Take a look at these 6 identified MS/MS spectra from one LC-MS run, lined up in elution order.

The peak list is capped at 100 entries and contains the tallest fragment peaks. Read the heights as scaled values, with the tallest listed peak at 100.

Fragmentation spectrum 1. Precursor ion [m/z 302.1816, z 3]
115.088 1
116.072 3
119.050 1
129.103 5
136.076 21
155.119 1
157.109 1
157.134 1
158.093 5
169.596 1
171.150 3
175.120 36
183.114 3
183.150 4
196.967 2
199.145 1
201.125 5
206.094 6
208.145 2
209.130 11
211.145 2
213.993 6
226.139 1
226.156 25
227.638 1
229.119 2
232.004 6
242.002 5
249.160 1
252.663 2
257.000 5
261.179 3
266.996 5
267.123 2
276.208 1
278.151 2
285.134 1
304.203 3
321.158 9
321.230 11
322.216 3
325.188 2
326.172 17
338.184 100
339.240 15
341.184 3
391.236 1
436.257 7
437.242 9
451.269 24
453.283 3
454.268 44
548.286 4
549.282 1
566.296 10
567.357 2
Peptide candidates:
1) KPLDLYR (confidence 98%)
Backbone bonds with an ion: 5 of 6; Protein match: AT-rich interactive domain-containing protein 1A (ARID1A, O14497); Residues: 1047-1053; Organism: Homo sapiens
Labelled peaks:
175.120 y1
338.184 y2
169.596 y2^2
451.269 y3
226.139 y3^2
566.296 y4
226.156 b2
339.240 b3
454.268 b4
227.638 b4^2
567.357 b5
157.109 y1-H2O
158.093 y1-NH3
321.158 y2-NH3
548.286 y4-H2O
208.145 b2-H2O
209.130 b2-NH3
321.230 b3-H2O
322.216 b3-NH3
436.257 b4-H2O
437.242 b4-NH3
183.150 internal-PL-CO
201.125 internal-LD-CO
211.145 internal-PL
229.119 internal-LD
326.172 internal-PLD
136.076 Y immonium

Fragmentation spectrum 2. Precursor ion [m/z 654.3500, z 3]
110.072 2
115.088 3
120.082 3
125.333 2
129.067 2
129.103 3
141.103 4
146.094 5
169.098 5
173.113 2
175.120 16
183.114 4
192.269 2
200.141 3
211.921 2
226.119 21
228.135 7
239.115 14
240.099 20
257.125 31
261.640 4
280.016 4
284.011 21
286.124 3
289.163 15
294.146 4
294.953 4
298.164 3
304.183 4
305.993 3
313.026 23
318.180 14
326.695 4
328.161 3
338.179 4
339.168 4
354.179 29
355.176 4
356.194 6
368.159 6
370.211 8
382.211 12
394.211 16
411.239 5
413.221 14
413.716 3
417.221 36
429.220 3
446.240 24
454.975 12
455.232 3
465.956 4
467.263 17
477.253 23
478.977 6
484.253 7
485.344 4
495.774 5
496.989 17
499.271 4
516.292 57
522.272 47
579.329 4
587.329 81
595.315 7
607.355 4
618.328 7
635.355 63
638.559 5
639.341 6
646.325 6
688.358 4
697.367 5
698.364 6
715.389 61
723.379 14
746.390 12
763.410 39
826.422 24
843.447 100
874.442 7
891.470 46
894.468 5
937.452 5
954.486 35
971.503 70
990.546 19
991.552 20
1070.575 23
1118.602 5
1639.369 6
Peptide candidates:
1) PAPQQIQQVQQQAVQNR (confidence 99%)
Backbone bonds with an ion: 14 of 16; Protein match: SWI/SNF-related matrix-associated actin-dependent regulator of chromatin subfamily D member 1 (SMARCD1, Q96GM5); Residues: 103-119; Organism: Homo sapiens
Labelled peaks:
175.120 y1
289.163 y2
417.221 y3
516.292 y4
587.329 y5
715.389 y6
843.447 y7
971.503 y8
1070.575 y9
169.098 b2
394.211 b4
522.272 b5
635.355 b6
763.410 b7
891.470 b8
990.546 b9
1118.602 b10
698.364 y6-NH3
826.422 y7-NH3
413.716 y7-NH3^2
954.486 y8-NH3
618.328 b6-NH3
746.390 b7-NH3
874.442 b8-NH3
141.103 a2
200.141 internal-QV-CO
226.119 internal-PQ
228.135 internal-QV
257.125 internal-QQ
328.161 internal-QQA
354.179 internal-PQQ
356.194 internal-QQV
370.211 internal-QQI
467.263 internal-PQQI
484.253 internal-QQVQ
723.379 internal-PQQIQQ
991.552 b9 13C

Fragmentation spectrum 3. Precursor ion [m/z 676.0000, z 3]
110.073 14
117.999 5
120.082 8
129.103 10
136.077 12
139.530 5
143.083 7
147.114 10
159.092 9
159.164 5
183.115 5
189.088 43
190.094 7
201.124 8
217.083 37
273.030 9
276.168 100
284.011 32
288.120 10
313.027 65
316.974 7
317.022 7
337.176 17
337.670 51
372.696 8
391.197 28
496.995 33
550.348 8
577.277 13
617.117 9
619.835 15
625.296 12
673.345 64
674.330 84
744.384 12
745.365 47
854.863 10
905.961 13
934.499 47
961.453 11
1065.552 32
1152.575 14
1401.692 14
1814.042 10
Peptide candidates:
1) SEASLHPVLMSEAPWN(+0.98)TR (confidence 99%)
Backbone bonds with an ion: 11 of 17; Protein match: Actin-like protein 6A (ACTL6A, O96019); Residues: 113-130; Organism: Homo sapiens
Labelled peaks:
276.168 y2
391.197 y3
577.277 y4
674.330 y5
337.670 y5^2
745.365 y6
961.453 y8
1401.692 y12
217.083 b2
288.120 b3
625.296 b6
934.499 b9
1065.552 b10
1152.575 b11
189.088 a2
183.115 internal-SL-H2O
201.124 internal-SL
110.073 H immonium
159.092 W immonium
190.094 a2 13C

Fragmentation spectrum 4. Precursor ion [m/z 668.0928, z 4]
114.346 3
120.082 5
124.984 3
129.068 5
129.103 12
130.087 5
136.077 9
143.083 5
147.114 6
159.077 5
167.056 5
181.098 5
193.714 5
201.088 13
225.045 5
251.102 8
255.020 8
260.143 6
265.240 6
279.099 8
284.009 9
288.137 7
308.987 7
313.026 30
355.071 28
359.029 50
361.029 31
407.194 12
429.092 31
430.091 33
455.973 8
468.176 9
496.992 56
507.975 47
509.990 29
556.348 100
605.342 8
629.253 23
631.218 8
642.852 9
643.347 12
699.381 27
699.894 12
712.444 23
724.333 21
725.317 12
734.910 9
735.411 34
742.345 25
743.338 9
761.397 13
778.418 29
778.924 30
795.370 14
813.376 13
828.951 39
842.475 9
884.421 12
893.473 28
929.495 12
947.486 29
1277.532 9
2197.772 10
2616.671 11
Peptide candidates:
1) QPSGDSGLAAETSAISQDLEGVPPSKK (confidence 90%)
Backbone bonds with an ion: 12 of 26; Protein match: B-cell CLL/lymphoma 7 protein family member A (BCL7A, Q4VC05); Residues: 171-197; Organism: Homo sapiens
Labelled peaks:
147.114 y1
556.348 y5
712.444 y7
642.852 y12^2
699.381 y13^2
734.910 y14^2
778.418 y15^2
828.951 y16^2
893.473 y17^2
643.347 y19^3
629.253 b7
742.345 b8
813.376 b9
884.421 b10
129.103 y1-H2O
130.087 y1-NH3
468.176 b5-NH3
724.333 b8-H2O
725.317 b8-NH3
795.370 b9-H2O
778.924 y15^2 13C

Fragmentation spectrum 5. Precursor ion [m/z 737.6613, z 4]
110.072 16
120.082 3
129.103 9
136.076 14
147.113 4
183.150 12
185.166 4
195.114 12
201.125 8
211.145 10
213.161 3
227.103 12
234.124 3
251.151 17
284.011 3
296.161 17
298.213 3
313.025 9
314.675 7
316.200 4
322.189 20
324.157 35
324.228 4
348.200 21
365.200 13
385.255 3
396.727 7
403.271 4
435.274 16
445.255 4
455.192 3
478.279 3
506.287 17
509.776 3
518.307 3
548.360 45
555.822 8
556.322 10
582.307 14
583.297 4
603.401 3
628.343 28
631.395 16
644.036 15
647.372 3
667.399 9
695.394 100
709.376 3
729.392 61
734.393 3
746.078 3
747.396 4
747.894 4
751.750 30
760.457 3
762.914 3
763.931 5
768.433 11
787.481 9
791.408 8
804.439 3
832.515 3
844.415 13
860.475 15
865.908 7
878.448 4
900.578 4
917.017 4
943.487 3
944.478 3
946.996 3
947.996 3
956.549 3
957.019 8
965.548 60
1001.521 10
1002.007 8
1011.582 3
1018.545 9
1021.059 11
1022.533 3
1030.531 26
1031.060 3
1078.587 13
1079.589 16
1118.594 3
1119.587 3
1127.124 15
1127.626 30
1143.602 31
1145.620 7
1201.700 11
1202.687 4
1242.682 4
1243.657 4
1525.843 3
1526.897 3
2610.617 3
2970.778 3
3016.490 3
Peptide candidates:
1) LHALLM(+15.99)PPEPIIINHVISVDPNDQKK (confidence 99%)
Backbone bonds with an ion: 19 of 25; Protein match: SWI/SNF-related matrix-associated actin-dependent regulator of chromatin subfamily D member 1 (SMARCD1, Q96GM5); Residues: 361-386; Organism: Homo sapiens
Labelled peaks:
147.113 y1
403.271 y3
729.392 y6
365.200 y6^2
844.415 y7
943.487 y8
1030.531 y9
1143.602 y10
1242.682 y11
747.396 y13^2
860.475 y15^2
917.017 y16^2
965.548 y17^2
644.036 y17^3
1078.587 y19^2
1127.124 y20^2
751.750 y20^3
251.151 b2
322.189 b3
435.274 b4
548.360 b5
695.394 b6
348.200 b6^2
396.727 b7^2
445.255 b8^2
1018.545 b9
509.776 b9^2
129.103 y1-H2O
385.255 y3-H2O
956.549 y17-H2O^2
957.019 y17-NH3^2
1021.059 y18-H2O^2
1118.594 y20-NH3^2
631.395 b6-CH4SO
667.399 a6
183.150 internal-PI-CO
185.166 internal-VI-CO
195.114 internal-PP
201.125 internal-IS
211.145 internal-PI
213.161 internal-VI
227.103 internal-PE
298.213 internal-ALL
324.157 internal-PPE
324.228 internal-PII
455.192 internal-PNDQ
478.279 internal-IINH
110.072 H immonium
747.894 y13^2 13C
1127.626 y20^2 13C

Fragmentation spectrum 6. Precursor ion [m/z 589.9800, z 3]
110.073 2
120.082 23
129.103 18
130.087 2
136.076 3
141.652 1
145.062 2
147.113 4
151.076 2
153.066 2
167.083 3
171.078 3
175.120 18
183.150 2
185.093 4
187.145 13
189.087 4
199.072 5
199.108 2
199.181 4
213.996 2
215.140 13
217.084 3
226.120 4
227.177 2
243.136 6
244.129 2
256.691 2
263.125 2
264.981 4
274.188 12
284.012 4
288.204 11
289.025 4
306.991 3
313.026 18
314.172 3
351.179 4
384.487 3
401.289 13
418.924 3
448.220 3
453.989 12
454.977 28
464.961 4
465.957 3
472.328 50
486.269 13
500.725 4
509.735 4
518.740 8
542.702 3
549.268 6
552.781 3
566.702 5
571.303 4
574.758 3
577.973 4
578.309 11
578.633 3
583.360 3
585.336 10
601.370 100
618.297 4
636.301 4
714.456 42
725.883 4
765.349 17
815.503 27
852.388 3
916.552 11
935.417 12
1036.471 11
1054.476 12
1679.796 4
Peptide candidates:
1) KDGFTSESTTLEALLR (confidence 99%)
Backbone bonds with an ion: 13 of 15; Protein match: Zinc finger protein DPF3 (DPF3, Q92784); Residues: 108-123; Organism: Homo sapiens
Labelled peaks:
175.120 y1
288.204 y2
401.289 y3
472.328 y4
601.370 y5
714.456 y6
815.503 y7
916.552 y8
244.129 b2
448.220 b4
549.268 b5
636.301 b6
765.349 b7
852.388 b8
1054.476 b10
583.360 y5-H2O
725.883 y13-NH3^2
226.120 b2-H2O
618.297 b6-H2O
935.417 b9-H2O
1036.471 b10-H2O
518.740 b10-H2O^2
171.078 internal-TS-H2O
187.145 internal-TL-CO
189.087 internal-TS
199.072 internal-SE-H2O
199.181 internal-LL-CO
215.140 internal-TL
217.084 internal-SE
227.177 internal-LL
243.136 internal-LE
314.172 internal-LEA
120.082 F immonium

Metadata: Sample organism: Homo sapiens. The proteins underwent trypsin digestion. Fragmentation used: HCD.